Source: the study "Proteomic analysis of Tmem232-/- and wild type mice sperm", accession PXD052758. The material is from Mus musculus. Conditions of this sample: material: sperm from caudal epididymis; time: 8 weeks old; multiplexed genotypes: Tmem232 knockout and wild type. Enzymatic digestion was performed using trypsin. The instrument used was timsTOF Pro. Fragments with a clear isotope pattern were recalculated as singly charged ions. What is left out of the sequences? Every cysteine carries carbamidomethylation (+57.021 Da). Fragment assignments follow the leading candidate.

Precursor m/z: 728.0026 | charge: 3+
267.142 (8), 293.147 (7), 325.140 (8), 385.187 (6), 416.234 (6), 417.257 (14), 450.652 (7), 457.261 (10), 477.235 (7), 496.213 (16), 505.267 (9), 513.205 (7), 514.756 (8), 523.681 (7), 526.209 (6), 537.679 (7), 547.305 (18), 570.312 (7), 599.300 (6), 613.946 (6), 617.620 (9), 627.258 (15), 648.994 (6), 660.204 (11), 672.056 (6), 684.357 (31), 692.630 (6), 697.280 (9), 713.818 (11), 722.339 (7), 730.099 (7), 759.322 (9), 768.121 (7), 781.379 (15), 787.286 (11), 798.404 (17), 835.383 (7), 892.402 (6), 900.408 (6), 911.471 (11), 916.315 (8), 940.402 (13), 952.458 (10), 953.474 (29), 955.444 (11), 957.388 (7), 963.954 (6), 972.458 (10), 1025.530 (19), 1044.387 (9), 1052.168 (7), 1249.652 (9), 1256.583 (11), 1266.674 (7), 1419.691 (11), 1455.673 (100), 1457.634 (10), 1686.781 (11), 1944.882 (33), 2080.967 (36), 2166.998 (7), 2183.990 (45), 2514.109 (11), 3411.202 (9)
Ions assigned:
2080.967 y16
684.357 y5
1025.530 y8
547.305 y4
798.404 y6
496.213 b4
781.379 y6-NH3
627.258 b5
940.402 b15 2+
911.471 y7
1686.781 y13
787.286 b6
972.458 y15 2+
1044.387 b8
1249.652 y10-NH3
916.315 b7
835.383 y13-NH3 2+
1266.674 y10
722.339 prec-NH3 3+
526.209 HQEM internal
Top candidate: THQEMCEQLNINHMIQR, probability 0.99
Elemental formula: C88H144N30O29S3
Theoretical neutral mass: 2180.9878 Da
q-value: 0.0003
Measured neutral mass: 2180.986 Da
Order not fixed by the main ion series: Q3-E4, M14-I15, Q16-R17